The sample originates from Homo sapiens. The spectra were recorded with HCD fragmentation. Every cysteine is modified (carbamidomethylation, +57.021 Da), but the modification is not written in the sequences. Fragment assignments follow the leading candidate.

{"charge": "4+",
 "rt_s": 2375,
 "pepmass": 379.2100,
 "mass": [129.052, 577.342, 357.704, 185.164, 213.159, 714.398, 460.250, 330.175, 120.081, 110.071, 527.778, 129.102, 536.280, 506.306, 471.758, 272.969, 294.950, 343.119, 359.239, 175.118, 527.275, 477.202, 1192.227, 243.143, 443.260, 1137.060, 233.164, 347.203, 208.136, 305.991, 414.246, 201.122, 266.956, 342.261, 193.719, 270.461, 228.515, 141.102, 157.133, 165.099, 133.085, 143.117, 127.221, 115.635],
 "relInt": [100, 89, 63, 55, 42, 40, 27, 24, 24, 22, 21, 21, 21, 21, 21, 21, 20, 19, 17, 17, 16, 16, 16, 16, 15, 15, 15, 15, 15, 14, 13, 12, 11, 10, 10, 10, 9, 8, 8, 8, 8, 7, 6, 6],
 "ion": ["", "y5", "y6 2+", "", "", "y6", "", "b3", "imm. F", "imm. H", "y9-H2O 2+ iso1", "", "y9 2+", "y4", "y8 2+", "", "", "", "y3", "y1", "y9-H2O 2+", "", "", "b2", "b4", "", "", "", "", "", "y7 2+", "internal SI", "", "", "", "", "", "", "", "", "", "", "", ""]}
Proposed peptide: KNSIEDIHAFAIR
Estimated probability: 90%
Not ruled out: none
Molecular formula: C67H108N20O20; Monoisotopic mass: 1512.8049 Da; Precursor error: +4.0 ppm; Taxon: Homo sapiens; Precursor neutral mass: 1512.811 Da; Residues the ladder does not order: K1-N2, A11-I12